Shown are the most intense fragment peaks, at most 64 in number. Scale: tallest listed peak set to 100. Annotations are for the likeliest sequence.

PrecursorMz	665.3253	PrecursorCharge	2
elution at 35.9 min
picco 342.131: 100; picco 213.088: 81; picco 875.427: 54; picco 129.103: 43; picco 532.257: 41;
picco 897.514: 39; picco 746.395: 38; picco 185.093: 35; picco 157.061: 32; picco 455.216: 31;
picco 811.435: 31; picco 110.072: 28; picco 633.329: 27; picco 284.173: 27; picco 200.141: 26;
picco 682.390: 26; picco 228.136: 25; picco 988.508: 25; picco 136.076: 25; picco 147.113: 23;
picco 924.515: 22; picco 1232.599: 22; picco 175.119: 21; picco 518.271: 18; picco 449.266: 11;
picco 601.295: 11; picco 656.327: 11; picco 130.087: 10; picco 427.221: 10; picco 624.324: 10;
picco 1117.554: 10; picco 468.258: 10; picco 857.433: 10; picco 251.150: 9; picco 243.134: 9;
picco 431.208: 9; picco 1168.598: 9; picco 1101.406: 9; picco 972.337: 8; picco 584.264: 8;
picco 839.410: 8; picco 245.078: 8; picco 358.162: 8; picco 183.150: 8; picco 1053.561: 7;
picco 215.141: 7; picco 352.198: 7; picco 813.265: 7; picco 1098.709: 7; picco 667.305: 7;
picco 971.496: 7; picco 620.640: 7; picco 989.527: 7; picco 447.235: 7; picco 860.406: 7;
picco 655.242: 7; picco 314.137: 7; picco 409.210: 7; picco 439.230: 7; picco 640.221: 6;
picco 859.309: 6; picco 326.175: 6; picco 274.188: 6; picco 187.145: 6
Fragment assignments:
  110.07 Imm-H
  129.10 y1-H2O
  130.09 y1-NH3
  147.11 y1
  185.09 a2
  187.15 internal TI-CO
  213.09 b2
  215.14 internal TI
  243.13 internal EL
  245.08 internal DE
  284.17 y2
  314.14 a3
  342.13 b3
  358.16 internal DEL
  427.22 a4
  431.21 y3
  455.22 b4
  468.26 y4-CH4SO
  532.26 y4
  584.26 b5
  633.33 precursor-CH4SO²⁺
  656.33 precursor-H2O²⁺
  682.39 y6-CH4SO
  746.40 y6
  811.44 y7-CH4SO
  875.43 y7
  924.52 y8-CH4SO
  971.50 y8-NH3
  988.51 y8
  1053.56 y9-CH4SO
  1117.55 y9
  1232.60 y10
Suggested sequence: PDELETITM[Oxidation]HK (0.99)
Mods: oxidation on M9
Formula: C56H92N14O21S
Theoretical neutral mass: 1328.6282 Da
Error: +5.9 ppm
Intensity explained: 67%
Order not shown by the fragments: T6-I7

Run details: The specimen is from Homo sapiens. Peptides were fragmented with HCD.